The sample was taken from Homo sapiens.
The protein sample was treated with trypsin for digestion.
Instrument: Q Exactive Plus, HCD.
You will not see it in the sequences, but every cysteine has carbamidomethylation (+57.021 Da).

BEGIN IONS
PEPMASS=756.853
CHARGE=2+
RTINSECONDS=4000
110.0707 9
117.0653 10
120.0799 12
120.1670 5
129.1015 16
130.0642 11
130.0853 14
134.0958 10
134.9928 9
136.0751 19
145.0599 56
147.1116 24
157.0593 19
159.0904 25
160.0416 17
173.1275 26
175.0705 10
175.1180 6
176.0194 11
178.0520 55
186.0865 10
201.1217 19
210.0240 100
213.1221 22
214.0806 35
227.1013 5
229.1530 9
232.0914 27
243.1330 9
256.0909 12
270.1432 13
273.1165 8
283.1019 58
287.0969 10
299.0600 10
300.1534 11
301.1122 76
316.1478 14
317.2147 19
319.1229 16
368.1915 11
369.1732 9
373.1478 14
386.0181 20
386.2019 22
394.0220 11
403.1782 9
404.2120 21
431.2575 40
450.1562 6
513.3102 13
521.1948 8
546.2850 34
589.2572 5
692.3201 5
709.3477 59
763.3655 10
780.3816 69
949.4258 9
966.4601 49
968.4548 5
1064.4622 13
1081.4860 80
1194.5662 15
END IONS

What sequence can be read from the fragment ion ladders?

Given a precursor m/z of 756.853 and a charge of 2+, the neutral mass equals 1511.691 Da.

Reading from the C-terminal end, the y series starts at water plus a proton (19.018):
y1 147.1116: +128.0938 = K
y3 317.2147: +170.1031 = a gap that may be A + V, or G + L/I (this step gives no order)
y4 431.2575: +114.0428 = N
y5 546.2850: +115.0275 = D
y6 709.3477: +163.0627 = Y
y7 780.3816: +71.0339 = A
y8 966.4601: +186.0785 = W
y9 1081.4860: +115.0259 = D
y10 1194.5662: +113.0802 = L/I
Mass difference, last y ion to MH+: 318.13 = a stretch that the mass alone does not identify

Here is the b series, read from the N-terminus and starting from a proton (1.007):
b2 145.0599: +144.0526 = a gap that may be G + S (this step gives no order)
b3 232.0914: +87.0315 = S
b4 319.1229: +87.0315 = S

What the steps support is [144.0526 Da]SSLDWAYDN[170.1031 Da]K; they leave the rest open. L is written for L/I.

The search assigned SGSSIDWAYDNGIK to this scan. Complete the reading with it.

Gap 144.0526 -> SG (144.053)
Gap 170.1031 -> GI (170.106)
The whole peptide comes to 1511.689 Da, against 1511.691 measured.

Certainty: confident, 99%
Peak assignments: 147.1116 y(1), 317.2147 y(3), 431.2575 y(4), 546.2850 y(5), 709.3477 y(6), 780.3816 y(7), 966.4601 y(8), 1081.4860 y(9), 1194.5662 y(10), 145.0599 b(2), 232.0914 b(3), 319.1229 b(4), 129.1015 y(1)-H2O, 130.0853 y(1)-NH3, 692.3201 y(6)-NH3, 763.3655 y(7)-NH3, 949.4258 y(8)-NH3, 1064.4622 y(9)-NH3, 214.0806 b(3)-H2O, 301.1122 b(4)-H2O, 117.0653 a(2), 157.0593 internal SS-H2O, 173.1275 internal SI-CO, 175.0705 internal SS, 201.1217 internal SI, 287.0969 internal DNG, 316.1478 internal SID, 373.1478 internal DWA, 403.1782 internal SSID, 450.1562 internal YDNG, 136.0751 Imm-Y, 159.0904 Imm-W